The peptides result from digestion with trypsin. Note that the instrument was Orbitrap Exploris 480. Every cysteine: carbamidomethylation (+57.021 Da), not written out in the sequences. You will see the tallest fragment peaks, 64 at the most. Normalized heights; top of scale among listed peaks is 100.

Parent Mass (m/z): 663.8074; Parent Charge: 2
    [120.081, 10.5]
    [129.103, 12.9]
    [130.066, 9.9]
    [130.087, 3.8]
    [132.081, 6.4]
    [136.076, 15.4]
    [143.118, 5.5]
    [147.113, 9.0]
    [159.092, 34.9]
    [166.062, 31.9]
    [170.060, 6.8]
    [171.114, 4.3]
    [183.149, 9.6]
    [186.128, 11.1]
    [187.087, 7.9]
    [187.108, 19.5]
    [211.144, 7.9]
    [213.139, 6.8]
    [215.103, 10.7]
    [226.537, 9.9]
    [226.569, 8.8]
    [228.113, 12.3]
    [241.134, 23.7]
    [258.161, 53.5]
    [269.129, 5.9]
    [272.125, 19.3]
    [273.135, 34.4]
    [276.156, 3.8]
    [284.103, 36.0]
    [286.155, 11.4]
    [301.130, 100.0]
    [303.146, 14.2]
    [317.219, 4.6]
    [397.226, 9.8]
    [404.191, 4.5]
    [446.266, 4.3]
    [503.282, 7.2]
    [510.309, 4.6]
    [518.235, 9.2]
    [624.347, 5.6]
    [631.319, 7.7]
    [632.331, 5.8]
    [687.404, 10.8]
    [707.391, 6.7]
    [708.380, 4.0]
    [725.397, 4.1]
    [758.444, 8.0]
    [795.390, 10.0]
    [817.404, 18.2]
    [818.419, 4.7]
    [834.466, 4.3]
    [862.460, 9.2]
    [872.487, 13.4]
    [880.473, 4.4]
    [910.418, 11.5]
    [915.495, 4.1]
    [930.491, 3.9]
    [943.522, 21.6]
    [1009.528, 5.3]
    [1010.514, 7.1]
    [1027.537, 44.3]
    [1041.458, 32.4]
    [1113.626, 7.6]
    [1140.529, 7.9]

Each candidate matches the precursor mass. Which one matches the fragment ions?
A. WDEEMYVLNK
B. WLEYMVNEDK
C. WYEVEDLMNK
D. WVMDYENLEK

D, sequence WVMDYENLEK. Matched b and y ions by option: 2 for A, 2 for B, 2 for C and 9 for D.

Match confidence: 99%
Peak labels:
ion	m/z
y1-H2O	129.103
y1-NH3	130.087
immonium Y	136.076
y1	147.113
immonium W	159.092
a2	258.161
y2	276.156
b2	286.155
y4	503.282
y5	632.331
y6	795.390
y7	910.418
y8	1041.458
y9	1140.529
Probable second peptide in the scan: DVGLANAGAIEGLK (2+, m/z 664.36): b2 215.103, b3 272.125, y3 317.219, y4 446.266, y7 687.404, y8 758.444, y9 872.487, y10 943.522, y12 1113.626